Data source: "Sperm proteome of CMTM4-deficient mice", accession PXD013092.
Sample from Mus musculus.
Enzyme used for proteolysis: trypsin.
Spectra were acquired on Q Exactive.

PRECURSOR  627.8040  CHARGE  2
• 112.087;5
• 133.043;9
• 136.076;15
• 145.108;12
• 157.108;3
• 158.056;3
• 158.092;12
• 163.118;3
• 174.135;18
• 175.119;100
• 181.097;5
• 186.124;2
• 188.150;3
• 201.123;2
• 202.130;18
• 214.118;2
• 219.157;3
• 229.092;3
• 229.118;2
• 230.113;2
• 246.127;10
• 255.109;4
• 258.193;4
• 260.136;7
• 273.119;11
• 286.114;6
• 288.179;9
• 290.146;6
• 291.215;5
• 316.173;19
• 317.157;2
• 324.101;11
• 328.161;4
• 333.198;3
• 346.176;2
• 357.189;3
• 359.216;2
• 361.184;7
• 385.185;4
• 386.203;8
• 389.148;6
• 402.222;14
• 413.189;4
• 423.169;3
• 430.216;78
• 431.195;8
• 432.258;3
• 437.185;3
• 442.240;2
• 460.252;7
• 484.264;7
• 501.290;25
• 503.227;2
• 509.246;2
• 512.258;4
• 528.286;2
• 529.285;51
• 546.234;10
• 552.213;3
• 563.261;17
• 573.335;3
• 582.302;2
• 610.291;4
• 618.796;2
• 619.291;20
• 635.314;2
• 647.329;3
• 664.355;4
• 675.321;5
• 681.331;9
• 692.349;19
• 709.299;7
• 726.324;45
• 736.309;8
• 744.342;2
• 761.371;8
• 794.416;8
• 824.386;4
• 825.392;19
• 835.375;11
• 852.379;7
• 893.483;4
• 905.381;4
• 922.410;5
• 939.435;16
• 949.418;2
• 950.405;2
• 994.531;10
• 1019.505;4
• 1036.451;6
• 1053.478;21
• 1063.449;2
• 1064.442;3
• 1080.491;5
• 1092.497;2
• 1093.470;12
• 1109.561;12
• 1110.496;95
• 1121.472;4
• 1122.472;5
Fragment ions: 112.087: immonium R-NH3, 133.043: immonium C(cam), 136.076: immonium Y, 145.108: whole tag, 157.108: y1-H2O, 158.092: y1-NH3, 174.135: a1, 175.119: y1, 186.124: int NV-CO, 201.123: int LD-CO, 202.130: b1, 214.118: int NV, 229.092: int NN, 229.118: int LD, 273.119: y2-NH3, 288.179: a2, 290.146: y2, 316.173: b2, 324.101: int YC(+57.02), 328.161: int NNV, 386.203: y3-NH3, 389.148: int C(+57.02)LD, 402.222: a3, 413.189: b3-NH3, 423.169: int VYC(+57.02), 430.216: b3, 437.185: int YC(+57.02)L, 501.290: a4, 512.258: b4-NH3, 529.285: b4, 546.234: y4-NH3, 552.213: int YC(+57.02)LD, 563.261: y4, 618.796: parent-H2O^2, 619.291: parent-NH3^2, 664.355: a5, 675.321: b5-NH3, 692.349: b5, 709.299: y5-NH3, 726.324: y5, 824.386: a6, 825.392: y6, 852.379: b6, 922.410: y7-NH3, 939.435: y7, 1036.451: y8-NH3, 1053.478: y8, 1080.491: b8
Proposed peptide: (+144.10)-GNNVYC(+57.02)LDR
Reliability: secure
Competing matches: none close
Chemical formula: C49[13C]3H83N16[15N]O17S; Monoisotopic mass: 1253.5945 Da; Matched intensity: 67%; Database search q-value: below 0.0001; From protein: Coatomer subunit alpha (Copa, Q8CIE6); Observed mass: 1253.593 Da; Residues whose order the peaks leave open: none